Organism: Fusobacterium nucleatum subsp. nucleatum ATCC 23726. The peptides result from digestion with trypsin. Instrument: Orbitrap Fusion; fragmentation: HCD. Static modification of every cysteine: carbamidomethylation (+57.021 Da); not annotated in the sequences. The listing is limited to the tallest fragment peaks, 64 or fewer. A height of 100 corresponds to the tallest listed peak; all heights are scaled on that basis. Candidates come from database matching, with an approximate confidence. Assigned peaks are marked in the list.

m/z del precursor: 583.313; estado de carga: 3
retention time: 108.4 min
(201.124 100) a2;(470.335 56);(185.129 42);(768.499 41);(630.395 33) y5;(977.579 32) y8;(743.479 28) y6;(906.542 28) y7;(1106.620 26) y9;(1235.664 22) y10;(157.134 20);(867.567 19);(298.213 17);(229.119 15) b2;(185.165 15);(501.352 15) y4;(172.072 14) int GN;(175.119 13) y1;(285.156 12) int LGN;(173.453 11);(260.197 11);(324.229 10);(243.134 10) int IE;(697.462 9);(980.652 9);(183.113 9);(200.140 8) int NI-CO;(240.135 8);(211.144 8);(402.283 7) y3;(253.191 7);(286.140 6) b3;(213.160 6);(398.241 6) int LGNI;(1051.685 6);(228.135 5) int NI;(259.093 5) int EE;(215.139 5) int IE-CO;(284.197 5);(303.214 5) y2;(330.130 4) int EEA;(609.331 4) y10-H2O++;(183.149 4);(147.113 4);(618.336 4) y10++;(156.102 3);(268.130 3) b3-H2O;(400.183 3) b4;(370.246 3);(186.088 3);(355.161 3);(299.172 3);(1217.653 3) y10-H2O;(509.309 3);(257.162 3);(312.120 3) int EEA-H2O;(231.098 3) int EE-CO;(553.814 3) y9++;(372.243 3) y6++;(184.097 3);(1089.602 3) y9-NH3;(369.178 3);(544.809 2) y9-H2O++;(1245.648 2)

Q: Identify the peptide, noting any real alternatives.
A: DLGNIEEAYIEVVKR
Match confidence: very strong, 99%